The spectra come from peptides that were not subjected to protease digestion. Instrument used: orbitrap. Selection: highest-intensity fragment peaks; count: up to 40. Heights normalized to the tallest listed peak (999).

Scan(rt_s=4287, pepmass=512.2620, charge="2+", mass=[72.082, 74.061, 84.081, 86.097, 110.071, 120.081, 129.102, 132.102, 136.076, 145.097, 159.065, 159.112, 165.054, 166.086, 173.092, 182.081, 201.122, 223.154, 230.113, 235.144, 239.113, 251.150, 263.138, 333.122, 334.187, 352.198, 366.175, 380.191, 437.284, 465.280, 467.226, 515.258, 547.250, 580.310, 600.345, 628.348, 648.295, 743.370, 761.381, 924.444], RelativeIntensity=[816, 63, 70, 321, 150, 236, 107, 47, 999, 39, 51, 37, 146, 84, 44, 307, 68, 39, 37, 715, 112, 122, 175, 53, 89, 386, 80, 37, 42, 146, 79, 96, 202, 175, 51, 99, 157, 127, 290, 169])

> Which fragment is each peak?
72.082,imm V
74.061,imm T
86.097,imm L/I
110.071,imm H
136.076,imm Y
182.081,y1
223.154,int HL-CO
235.144,a2
239.113,int TH
251.150,int HL
263.138,b2
334.187,int LTH-H2O
352.198,int LTH
366.175,int HLD
465.280,int LTHL
467.226,int THLD
515.258,int YLTH
547.250,y4
648.295,y5
743.370,y6-H2O
761.381,y6
924.444,y7

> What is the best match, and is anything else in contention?
VYLTHLDY (firm)

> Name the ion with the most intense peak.
m/z 136.076 is labelled imm Y, which refers to the immonium ion of tyrosine.

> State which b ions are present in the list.
b2.